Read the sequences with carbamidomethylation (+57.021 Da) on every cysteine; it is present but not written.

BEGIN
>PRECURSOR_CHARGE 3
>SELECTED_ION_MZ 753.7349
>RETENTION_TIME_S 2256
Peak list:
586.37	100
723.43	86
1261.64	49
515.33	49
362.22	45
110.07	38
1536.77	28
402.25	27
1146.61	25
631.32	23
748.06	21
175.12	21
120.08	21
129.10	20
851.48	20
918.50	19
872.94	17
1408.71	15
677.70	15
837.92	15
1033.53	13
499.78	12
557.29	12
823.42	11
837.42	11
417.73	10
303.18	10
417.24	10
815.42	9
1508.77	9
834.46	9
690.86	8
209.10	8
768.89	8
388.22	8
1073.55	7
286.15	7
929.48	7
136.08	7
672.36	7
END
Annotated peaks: 175.12 -> y1 +R, 303.18 -> y2 +Q, 402.25 -> y3 +V, 515.33 -> y4 +I, 586.37 -> y5 +A, 723.43 -> y6 +H, 362.22 -> y6^2, 851.48 -> y7 +Q, 499.78 -> y8^2 +F, 557.29 -> y9^2 +D, 677.70 -> y16^3, 1073.55 -> y17^2 +D, 918.50 -> b7, 1146.61 -> b9 +ID, 1261.64 -> b10 +D, 631.32 -> b10^2, 1408.71 -> b11 +F, 1536.77 -> b12 +Q, 768.89 -> b12^2, 837.42 -> b13^2 +H, 872.94 -> b14^2 +A, 929.48 -> b15^2 +I, 286.15 -> y2-NH3, 834.46 -> y7-NH3, 417.73 -> y7-NH3^2, 1508.77 -> a12, 748.06 -> parent-NH3^3, 209.10 -> int(HA), 110.07 -> imm. H, 120.08 -> imm. F, 136.08 -> imm. Y, 837.92 -> b13^2 13C
Candidate: IDKIRYEIDDFQHAIVQR, 0.99
Modified residues: none | Chemical formula: C101H159N29O30 | Calculated mass: 2258.1808 Da | Observed mass: 2258.183 Da | Residues the ladder does not order: K3-E7, I8-D9

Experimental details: Source species: Prevotella intermedia ATCC 25611 = DSM 20706. The protease used was trypsin. Recorded on Orbitrap Fusion Lumos.